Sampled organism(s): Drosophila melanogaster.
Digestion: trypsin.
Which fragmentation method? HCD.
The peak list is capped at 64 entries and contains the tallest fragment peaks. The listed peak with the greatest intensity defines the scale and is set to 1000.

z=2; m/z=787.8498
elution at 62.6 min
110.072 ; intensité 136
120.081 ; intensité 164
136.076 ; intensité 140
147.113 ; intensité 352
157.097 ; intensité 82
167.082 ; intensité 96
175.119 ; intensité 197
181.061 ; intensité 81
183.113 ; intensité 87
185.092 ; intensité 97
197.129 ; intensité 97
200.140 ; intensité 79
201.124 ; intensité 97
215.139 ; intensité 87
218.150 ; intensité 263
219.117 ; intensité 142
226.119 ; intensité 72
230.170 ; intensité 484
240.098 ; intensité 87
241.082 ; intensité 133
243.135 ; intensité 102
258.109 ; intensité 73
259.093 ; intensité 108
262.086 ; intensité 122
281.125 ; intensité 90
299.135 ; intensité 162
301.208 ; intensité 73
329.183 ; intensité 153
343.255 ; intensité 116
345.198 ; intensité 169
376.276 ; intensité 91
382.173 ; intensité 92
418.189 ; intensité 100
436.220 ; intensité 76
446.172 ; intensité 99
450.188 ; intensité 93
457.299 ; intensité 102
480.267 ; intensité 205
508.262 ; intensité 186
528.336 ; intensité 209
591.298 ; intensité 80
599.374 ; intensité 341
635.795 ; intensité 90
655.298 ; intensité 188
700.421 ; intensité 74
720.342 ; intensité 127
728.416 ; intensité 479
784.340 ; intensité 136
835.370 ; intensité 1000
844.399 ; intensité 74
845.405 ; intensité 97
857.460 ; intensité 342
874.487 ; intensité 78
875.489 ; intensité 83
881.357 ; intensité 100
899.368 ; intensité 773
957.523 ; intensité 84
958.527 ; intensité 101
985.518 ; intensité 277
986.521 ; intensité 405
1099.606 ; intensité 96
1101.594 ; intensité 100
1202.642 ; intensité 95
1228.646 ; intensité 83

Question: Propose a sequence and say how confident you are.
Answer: [TMT6plex]-DYM[Oxidation]EDPSNM[Oxidation]VL (0.99)

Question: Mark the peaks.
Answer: 136.08 imm. Y, 230.17 cleaved tag, 345.20 b1, 480.27 a2, 508.26 b2, 591.30 b3-CH4SO, 655.30 b3, 720.34 b4-CH4SO, 784.34 b4, 835.37 b5-CH4SO, 881.36 b5-H2O, 899.37 b5

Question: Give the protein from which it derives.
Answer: dihydrolipoyllysine-residue acetyltransferase (Dlat, Q9VM14), residues 502 to 512; the same sequence is also encoded elsewhere (other genes: 1).